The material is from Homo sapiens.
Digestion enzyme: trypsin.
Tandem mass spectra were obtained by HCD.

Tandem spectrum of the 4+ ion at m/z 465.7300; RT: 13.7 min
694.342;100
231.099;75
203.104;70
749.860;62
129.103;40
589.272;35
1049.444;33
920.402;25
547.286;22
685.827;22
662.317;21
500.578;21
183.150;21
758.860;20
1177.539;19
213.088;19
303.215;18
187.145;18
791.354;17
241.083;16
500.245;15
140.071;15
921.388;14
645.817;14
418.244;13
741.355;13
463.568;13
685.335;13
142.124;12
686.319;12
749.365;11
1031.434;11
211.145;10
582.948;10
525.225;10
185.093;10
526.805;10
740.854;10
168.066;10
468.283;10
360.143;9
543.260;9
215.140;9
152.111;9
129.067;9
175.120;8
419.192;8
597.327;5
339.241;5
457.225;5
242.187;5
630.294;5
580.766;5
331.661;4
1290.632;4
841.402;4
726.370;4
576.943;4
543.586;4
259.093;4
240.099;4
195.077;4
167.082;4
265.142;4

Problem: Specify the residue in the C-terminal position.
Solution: That is lysine (K).

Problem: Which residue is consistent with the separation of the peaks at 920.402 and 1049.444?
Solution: The two peaks differ by 129.042; this matches glutamate (E), residue mass 129.043.

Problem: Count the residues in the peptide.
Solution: Residue count: 15.

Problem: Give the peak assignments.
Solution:
303.215,y2
152.111,y2++
418.244,y3
547.286,y4
662.317,y5
331.661,y5++
791.354,y6
920.402,y7
1049.444,y8
525.225,y8++
1177.539,y9
589.272,y9++
1290.632,y10
645.817,y10++
694.342,y11++
758.860,y12++
582.948,y14+++
215.140,b2
129.103,y1-H2O
265.142,y4-H2O++
1031.434,y8-H2O
580.766,y9-NH3++
685.335,y11-H2O++
685.827,y11-NH3++
749.860,y12-H2O++
187.145,a2
183.150,int PL-CO
203.104,int TE-CO
211.145,int PL
213.088,int TE-H2O
231.099,int TE
241.083,int EQ(+0.98)-H2O
242.187,int LK
259.093,int EQ(+0.98)
339.241,int PLK
360.143,int TEQ(+0.98)
468.283,int Q(+0.98)PLK
597.327,int PLKEE
726.370,int PLKEEE

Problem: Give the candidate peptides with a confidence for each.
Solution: ITEQ(+0.98)PLKEEEDEDRK
Probability correct: 99%

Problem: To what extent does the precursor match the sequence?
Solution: A theoretical m/z of 465.7272 puts the error at +6.1 ppm.